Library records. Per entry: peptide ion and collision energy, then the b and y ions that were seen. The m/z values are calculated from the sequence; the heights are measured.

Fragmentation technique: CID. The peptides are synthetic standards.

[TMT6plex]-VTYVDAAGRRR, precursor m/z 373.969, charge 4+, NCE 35
175.119	1	y1
229.477	6	y6 3+
267.819	12	y7 3+
272.675	2	y4 2+
300.842	25	y8 3+
308.194	6	y5 2+
329.239	2	b1
343.712	15	y6 2+
355.197	3	y9 3+
401.226	100	y7 2+
430.286	15	b2
450.760	39	y8 2+
532.291	4	y9 2+
593.350	44	b3
692.418	2	b4
807.445	2	b5

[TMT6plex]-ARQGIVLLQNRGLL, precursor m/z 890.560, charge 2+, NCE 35
301.207	3	b1
457.308	10	b2
458.309	10	y4
484.316	6	b7 2+
513.327	2	y9 2+
540.858	6	b8 2+
569.869	5	y10 2+
572.352	100	y5
585.367	6	b3
598.380	2	y11 2+
604.887	8	b9 2+
642.388	3	b4
661.909	14	b10 2+
662.409	10	y12 2+
700.410	10	y6
739.959	47	b11 2+
755.473	10	b5
768.470	11	b12 2+
813.494	34	y7
825.012	66	b13 2+
854.541	17	b6
926.578	10	y8
967.625	16	b7
1025.647	9	y9
1080.709	17	b8
1138.731	2	y10
1195.752	17	y11
1208.768	11	b9
1322.811	8	b10
1323.811	21	y12
1479.912	1	y13

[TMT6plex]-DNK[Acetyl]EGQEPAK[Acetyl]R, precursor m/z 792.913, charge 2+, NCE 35
345.224	57	y2
414.222	1	y7 2+
416.262	1	y3
459.240	9	b2
478.743	1	y8 2+
513.314	100	y4
536.759	1	b7 2+
563.796	1	y9 2+
629.346	17	b3
642.357	9	y5
758.388	49	b4
770.416	7	y6
815.410	9	b5
827.437	50	y7
943.468	27	b6
956.480	13	y8
1072.511	93	b7
1126.585	8	y9
1169.564	1	b8
1240.601	71	b9
1410.706	13	b10

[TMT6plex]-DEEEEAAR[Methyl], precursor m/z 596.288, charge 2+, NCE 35
189.135	23	y1
230.629	10	y4 2+
260.172	2	y2
331.209	52	y3
345.197	40	b1
460.251	40	y4
474.240	35	b2
589.294	23	y5
603.282	29	b3
718.337	33	y6
732.325	63	b4
847.379	42	y7
861.368	100	b5
932.405	69	b6
1003.442	85	b7

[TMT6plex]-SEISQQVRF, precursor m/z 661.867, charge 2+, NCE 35
317.202	13	b1
322.187	6	y2
421.256	5	y3
446.245	62	b2
503.769	1	y8 2+
549.314	10	y4
559.329	52	b3
579.327	100	b8 2+
646.361	30	b4
677.373	6	y5
764.405	33	y6
774.419	29	b5
877.489	47	y7
902.478	53	b6
1001.547	31	b7
1006.532	21	y8

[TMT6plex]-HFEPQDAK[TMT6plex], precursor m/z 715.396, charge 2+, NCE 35
367.229	24	b1
376.276	9	y1
447.313	100	y2
514.298	22	b2
532.285	1	y7 2+
562.340	7	y3
643.340	79	b3
690.398	5	y4
740.393	2	b4
787.451	99	y5
868.451	5	b5
916.494	19	y6
983.478	82	b6
1054.516	7	b7
1063.562	36	y7

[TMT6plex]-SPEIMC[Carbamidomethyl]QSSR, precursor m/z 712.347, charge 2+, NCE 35
262.151	1	y2
317.202	34	b1
349.183	2	y3
384.660	1	y6 2+
477.242	3	y4
543.298	31	b3
554.250	4	y9 2+
637.272	10	y5
656.382	28	b4
768.313	17	y6
787.422	27	b5
881.397	32	y7
947.453	11	b6
1010.439	4	y8
1075.511	10	b7
1107.492	100	y9
1162.543	5	b8
1249.575	8	b9

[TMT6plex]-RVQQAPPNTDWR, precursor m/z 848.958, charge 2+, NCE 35
361.198	55	y2
386.271	1	b1
613.398	1	b3
668.862	8	b10 2+
691.316	1	y5
741.457	7	b4
761.902	3	b11 2+
788.369	1	y6
812.494	10	b5
885.421	8	y7
909.547	1	b6
956.458	2	y8
1084.517	1	y9
1120.642	1	b8
1212.576	1	y10
1311.644	3	y11
1336.717	100	b10
1522.796	3	b11

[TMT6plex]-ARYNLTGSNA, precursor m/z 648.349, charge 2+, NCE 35
204.098	1	y2
301.207	1	b1
424.253	2	b5 2+
449.199	2	y5
457.308	4	b2
474.777	5	b6 2+
498.249	1	y9 2+
503.288	4	b7 2+
546.804	9	b8 2+
562.283	2	y6
603.825	100	b9 2+
620.372	4	b3
734.415	3	b4
847.499	5	b5
948.546	4	b6
995.490	2	y9
1005.568	3	b7
1092.600	3	b8

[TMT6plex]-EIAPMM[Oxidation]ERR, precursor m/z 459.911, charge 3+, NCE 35
166.114	100	y2 2+
175.119	18	y1
230.635	5	y3 2+
304.153	2	y4 2+
331.220	5	y2
359.213	9	b1
369.673	2	y5 2+
418.199	16	y6 2+
453.718	32	y7 2+
472.297	15	b2
510.260	12	y8 2+
543.334	73	b3
602.307	33	b8 2+
607.298	2	y4
771.427	5	b5
1047.505	31	b7

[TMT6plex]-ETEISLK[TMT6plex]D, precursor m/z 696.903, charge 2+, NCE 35
359.213	28	b1
460.260	15	b2
491.303	29	y2
517.800	2	y7 2+
589.303	78	b3
604.387	20	y3
630.384	100	b7 2+
691.419	10	y4
702.387	22	b4
789.419	25	b5
804.503	46	y5
902.503	19	b6
933.545	17	y6
1034.593	43	y7

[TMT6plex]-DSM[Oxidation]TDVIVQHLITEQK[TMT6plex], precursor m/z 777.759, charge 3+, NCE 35
345.197	3	b1
376.276	22	y1
504.334	44	y2
549.329	19	y7 2+
613.359	6	y8 2+
633.377	28	y3
662.893	12	y9 2+
686.342	94	b10 2+
719.435	6	y10 2+
734.425	100	y4
742.884	78	b11 2+
768.969	12	y11 2+
795.339	25	b5
799.427	34	b12 2+
847.509	100	y5
849.950	12	b13 2+
894.408	22	b6
914.472	25	b14 2+
960.593	41	y6
978.501	22	b15 2+
994.040	3	y15 2+
1007.492	19	b7
1097.652	19	y7
1106.560	19	b8
1225.710	6	y8
1234.619	28	b9